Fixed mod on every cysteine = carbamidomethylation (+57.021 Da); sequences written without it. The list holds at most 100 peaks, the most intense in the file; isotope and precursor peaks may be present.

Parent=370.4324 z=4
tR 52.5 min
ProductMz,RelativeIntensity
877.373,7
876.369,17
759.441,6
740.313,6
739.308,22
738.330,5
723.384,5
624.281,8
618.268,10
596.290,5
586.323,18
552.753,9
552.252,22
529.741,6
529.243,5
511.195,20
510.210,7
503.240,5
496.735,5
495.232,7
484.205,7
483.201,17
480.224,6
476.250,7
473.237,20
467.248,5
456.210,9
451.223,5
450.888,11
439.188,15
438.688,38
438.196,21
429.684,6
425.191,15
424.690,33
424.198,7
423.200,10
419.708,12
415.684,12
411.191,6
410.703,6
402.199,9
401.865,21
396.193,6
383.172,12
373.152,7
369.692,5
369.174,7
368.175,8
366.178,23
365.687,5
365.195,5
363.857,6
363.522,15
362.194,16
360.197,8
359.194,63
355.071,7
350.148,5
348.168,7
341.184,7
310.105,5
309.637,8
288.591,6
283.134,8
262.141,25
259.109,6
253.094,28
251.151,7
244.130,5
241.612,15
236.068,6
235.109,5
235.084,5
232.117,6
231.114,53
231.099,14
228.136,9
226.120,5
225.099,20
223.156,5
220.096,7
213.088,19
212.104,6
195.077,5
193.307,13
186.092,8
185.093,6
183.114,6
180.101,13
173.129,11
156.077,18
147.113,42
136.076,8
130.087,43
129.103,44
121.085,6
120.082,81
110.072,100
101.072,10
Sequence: QFDHLN(+0.98)HLNPDK (confidence 99%)
Modifications: deamidation on N6; Monoisotopic mass: 1477.6950 Da; Mass error: +3.7 ppm; Bond coverage: 11 of 11; Neutral mass: 1477.700 Da; Residues the ladder does not order: none
What each peak is:
147.113 → y1
262.141 → y2
359.194 → y3
180.101 → y3^2
473.237 → y4
586.323 → y5
723.384 → y6
362.194 → y6^2
419.708 → y7^2
476.250 → y8^2
363.522 → y9^3
401.865 → y10^3
450.888 → y11^3
129.103 → y1-H2O
130.087 → y1-NH3
244.130 → y2-H2O
341.184 → y3-H2O
456.210 → y4-NH3
410.703 → y7-H2O^2
411.191 → y7-NH3^2
467.248 → y8-H2O^2
259.109 → b2-NH3
373.152 → b3-H2O
510.210 → b4-H2O
511.195 → b4-NH3
624.281 → b5-NH3
738.330 → b6-H2O
739.308 → b6-NH3
876.369 → b7-NH3
438.196 → b7-H2O^2
438.688 → b7-NH3^2
495.232 → b8-NH3^2
552.252 → b9-NH3^2
101.072 → a1
366.178 → parent-NH3^4
185.093 → int. PD-CO
212.104 → int. NP
213.088 → int. PD
223.156 → int. HL-CO
225.099 → int. DH-CO
228.136 → int. LN
251.151 → int. HL
253.094 → int. DH
365.195 → int. HLN
480.224 → int. N(+0.98)HLN
503.240 → int. HLN(+0.98)H
110.072 → imm H
120.082 → imm F
121.085 → imm F 13C
360.197 → y3 13C
363.857 → y9^3 13C
402.199 → y10^3 13C
439.188 → b7-NH3^2 13C
451.223 → y11^3 13C
552.753 → b9-NH3^2 13C
740.313 → b6-NH3 13C
877.373 → b7-NH3 13C

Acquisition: Taxon: Homo sapiens. Sample conditions: material: saliva; clinical group: healthy. Digested with trypsin. Acquired with HCD fragmentation.